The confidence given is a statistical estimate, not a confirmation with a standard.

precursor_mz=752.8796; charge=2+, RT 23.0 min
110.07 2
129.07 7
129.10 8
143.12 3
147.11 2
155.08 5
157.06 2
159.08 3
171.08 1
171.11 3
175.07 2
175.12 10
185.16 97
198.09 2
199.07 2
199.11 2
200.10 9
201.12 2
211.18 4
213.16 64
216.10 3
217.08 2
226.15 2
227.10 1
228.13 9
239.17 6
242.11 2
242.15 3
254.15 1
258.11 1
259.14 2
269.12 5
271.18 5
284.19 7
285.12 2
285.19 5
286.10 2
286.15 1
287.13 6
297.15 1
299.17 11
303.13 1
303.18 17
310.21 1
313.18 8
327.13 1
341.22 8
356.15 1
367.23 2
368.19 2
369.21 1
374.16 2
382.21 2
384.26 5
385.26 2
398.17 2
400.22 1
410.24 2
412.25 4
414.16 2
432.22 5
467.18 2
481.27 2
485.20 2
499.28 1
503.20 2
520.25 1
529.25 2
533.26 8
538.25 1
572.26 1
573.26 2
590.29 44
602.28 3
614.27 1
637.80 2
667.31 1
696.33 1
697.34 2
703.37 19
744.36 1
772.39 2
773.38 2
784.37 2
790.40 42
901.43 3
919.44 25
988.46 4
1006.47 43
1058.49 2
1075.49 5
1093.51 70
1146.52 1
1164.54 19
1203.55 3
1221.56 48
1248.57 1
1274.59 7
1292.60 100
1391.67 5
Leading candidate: IVAGASSESLGTEQR (confidence 0.99)
Mods: none
Molecular formula: C61H105N19O25
Matched intensity: 87%
Bond coverage: 14 of 14
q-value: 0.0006
Taxon: Homo sapiens
Peptide ends: one end was not made by the enzyme
Order taken from the database: none
Annotated peaks:
175.12  y1+ +R
303.18  y2+ +Q
432.22  y3+ +E
533.26  y4+ +T
590.29  y5+ +G
703.37  y6+ +L
790.40  y7+ +S
919.44  y8+ +E
1006.47  y9+ +S
1093.51  y10+ +S
1164.54  y11+ +A
1221.56  y12+ +G
1292.60  y13+ +A
1391.67  y14+ +V
213.16  b2+ +IV
284.19  b3+ +A
341.22  b4+ +G
412.25  b5+ +A
499.28  b6+ +S
286.15  y2-NH3+
573.26  y5-NH3+
772.39  y7-H2O+
773.38  y7-NH3+
901.43  y8-H2O+
988.46  y9-H2O+
1075.49  y10-H2O+
538.25  y10-H2O++
1146.52  y11-H2O+
1203.55  y12-H2O+
602.28  y12-H2O++
1274.59  y13-H2O+
637.80  y13-H2O++
481.27  b6-H2O+
784.37  b9-H2O+
185.16  a2+
384.26  a5+
129.07  int(AG)
143.12  int(VA-CO)
157.06  int(SS-H2O)
159.08  int(AS)
171.11  int(VA)
175.07  int(SS)
198.09  int(GAS-H2O)
199.07  int(SE-H2O)
200.10  int(AGA)
201.12  int(SL)
216.10  int(GAS)
217.08  int(SE)
228.13  int(VAG)
258.11  int(EQ)
287.13  int(AGAS)
299.17  int(VAGA)

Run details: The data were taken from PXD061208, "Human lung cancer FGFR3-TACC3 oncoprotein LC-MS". Biological source: Homo sapiens. The study looks for interaction partners that may mediate oncogenesis driven by the FGFR3-TACC3 fusion in lung cancer. FLAG immunoprecipitates from A549 cells expressing FGFR3 or one of two FGFR3-TACC3 fusion variants (FTS, FTL) were analysed by label-free quantitative proteomics. The sample: strain: A549; material: cell lysate immunoprecipitate; extract: anti-FLAG immunoprecipitation. Proteolysis was carried out with trypsin. Spectra from Orbitrap Exploris 480, fragmentation method HCD.